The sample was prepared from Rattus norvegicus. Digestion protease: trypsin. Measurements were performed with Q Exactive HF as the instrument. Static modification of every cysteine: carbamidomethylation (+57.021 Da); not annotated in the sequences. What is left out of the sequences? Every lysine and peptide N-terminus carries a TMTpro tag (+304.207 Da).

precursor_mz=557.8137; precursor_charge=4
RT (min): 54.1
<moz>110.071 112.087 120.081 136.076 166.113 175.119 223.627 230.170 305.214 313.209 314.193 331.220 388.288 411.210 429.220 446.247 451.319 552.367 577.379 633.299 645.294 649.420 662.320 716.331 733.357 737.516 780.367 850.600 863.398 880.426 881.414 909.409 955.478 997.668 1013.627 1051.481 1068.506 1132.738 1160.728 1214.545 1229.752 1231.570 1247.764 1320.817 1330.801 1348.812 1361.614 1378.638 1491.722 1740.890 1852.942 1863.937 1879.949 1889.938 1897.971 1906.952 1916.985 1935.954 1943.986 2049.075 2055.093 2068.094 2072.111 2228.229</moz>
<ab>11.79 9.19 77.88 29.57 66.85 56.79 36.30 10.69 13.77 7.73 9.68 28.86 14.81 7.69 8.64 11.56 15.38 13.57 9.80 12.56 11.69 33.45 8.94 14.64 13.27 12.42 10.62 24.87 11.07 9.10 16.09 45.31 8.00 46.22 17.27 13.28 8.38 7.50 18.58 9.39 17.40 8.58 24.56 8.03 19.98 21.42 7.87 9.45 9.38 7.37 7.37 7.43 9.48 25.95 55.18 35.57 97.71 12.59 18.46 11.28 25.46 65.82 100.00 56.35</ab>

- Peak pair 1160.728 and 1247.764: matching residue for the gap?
  The spacing comes out at 87.036. That corresponds to serine (S), residue mass 87.032.

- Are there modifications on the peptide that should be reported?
  Nope.

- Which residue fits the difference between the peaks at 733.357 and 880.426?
  The interval measures 147.069 and matches phenylalanine (F), residue mass 147.068.

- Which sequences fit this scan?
  KLFYSTFATDDRR
How sure: 99%
Not ruled out: none found

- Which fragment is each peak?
  175.12: y1+; 331.22: y2+; 166.11: y2++; 446.25: y3+; 223.63: y3++; 662.32: y5+; 733.36: y6+; 880.43: y7+; 1068.51: y9+; 1231.57: y10+; 1378.64: y11+; 1491.72: y12+; 737.52: b1+; 850.60: b2+; 997.67: b3+; 1160.73: b4+; 1247.76: b5+; 1348.81: b6+; 313.21: y2-H2O+; 314.19: y2-NH3+; 429.22: y3-NH3+; 645.29: y5-NH3+; 716.33: y6-NH3+; 863.40: y7-NH3+; 1051.48: y9-NH3+; 1214.55: y10-NH3+; 1361.61: y11-NH3+; 1229.75: b5-H2O+; 1330.80: b6-H2O+; 1132.74: a4+; 1320.82: a6+; 2228.23: p+; 112.09: immonium R-NH3; 120.08: immonium F; 136.08: immonium Y; 305.21: whole tag

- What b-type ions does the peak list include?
  b1, b2, b3, b4, b5 and b6.